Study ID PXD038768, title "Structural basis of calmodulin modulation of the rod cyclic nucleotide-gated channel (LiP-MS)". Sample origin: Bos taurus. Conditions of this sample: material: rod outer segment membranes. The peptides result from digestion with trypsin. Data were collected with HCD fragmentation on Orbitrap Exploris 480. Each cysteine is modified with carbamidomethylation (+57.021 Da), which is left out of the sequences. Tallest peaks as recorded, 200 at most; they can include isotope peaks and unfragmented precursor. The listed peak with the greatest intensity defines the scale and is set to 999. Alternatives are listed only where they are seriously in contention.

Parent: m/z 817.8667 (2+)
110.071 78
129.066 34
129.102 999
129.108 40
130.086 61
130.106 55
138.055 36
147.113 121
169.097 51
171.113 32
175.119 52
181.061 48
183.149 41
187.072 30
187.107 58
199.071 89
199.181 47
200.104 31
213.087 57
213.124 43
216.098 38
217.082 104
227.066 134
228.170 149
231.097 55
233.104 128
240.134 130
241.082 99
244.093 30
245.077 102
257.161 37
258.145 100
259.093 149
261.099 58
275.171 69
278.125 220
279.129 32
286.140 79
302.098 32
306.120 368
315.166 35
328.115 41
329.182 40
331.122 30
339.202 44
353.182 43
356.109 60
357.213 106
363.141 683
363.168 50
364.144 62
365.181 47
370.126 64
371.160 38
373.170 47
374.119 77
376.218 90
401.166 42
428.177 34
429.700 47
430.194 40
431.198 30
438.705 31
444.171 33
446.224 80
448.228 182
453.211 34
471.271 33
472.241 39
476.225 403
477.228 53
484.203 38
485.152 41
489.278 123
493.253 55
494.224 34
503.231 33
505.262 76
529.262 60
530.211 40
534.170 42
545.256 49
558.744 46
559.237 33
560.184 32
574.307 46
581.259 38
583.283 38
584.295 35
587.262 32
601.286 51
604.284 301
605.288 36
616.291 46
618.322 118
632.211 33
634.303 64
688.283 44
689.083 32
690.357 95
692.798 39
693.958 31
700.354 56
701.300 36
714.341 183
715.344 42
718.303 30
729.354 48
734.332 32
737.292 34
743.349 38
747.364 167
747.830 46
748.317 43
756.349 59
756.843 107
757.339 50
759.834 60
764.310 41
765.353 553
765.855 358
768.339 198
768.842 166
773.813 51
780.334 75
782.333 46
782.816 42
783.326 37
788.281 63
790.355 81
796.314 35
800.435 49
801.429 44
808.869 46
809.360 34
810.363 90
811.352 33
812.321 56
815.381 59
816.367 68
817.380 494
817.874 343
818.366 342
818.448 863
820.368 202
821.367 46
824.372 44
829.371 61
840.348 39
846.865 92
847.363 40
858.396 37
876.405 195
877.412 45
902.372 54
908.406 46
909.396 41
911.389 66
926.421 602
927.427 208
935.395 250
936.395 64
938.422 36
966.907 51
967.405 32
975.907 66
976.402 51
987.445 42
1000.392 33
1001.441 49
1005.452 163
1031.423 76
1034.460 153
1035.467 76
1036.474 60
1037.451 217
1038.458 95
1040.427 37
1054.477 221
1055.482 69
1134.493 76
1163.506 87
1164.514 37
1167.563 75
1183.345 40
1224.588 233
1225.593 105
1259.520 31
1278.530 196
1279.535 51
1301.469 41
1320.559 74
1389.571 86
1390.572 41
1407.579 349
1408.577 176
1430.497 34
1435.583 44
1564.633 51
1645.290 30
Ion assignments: 129.102 -> y1-H2O | 130.086 -> y1-NH3 | 130.106 -> y1-H2O isotope | 147.113 -> y1 | 228.170 -> b2 | 257.161 -> y2-H2O | 258.145 -> y2-NH3 | 275.171 -> y2 | 302.098 -> int. DGE | 339.202 -> b3-H2O | 356.109 -> int. EDE-H2O | 357.213 -> b3 | 373.170 -> int. KED | 374.119 -> int. EDE | 376.218 -> y3 | 401.166 -> int. EVDG | 472.241 -> b4 | 505.262 -> y4 | 601.286 -> b5 | 616.291 -> y5-H2O | 634.303 -> y5 | 700.354 -> b6 | 768.339 -> y13^2 | 768.842 -> y13^2 isotope | 808.869 -> prec-H2O^2 | 809.360 -> prec-NH3^2 | 815.381 -> b7 | 817.874 -> prec^2 | 820.368 -> y7 | 821.367 -> y7 isotope | 935.395 -> y8 | 936.395 -> y8 isotope | 1001.441 -> b9 | 1034.460 -> y9 | 1035.467 -> y9 isotope | 1036.474 -> y9 2nd isotope | 1163.506 -> y10 | 1164.514 -> y10 isotope | 1259.520 -> b11 | 1278.530 -> y11 | 1279.535 -> y11 isotope | 1389.571 -> y12-H2O | 1390.572 -> y12-H2O isotope | 1407.579 -> y12 | 1408.577 -> y12 isotope
Candidates, best first:
1. VKEDEVDGEEETQK | highly likely
PTMs: none
Molecular formula: C66H107N17O31
Matched intensity: 27%
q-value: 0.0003
Measured neutral mass: 1633.719 Da
Peptide ends: one end was not made by the enzyme
Stretches of unproven order: G8-E9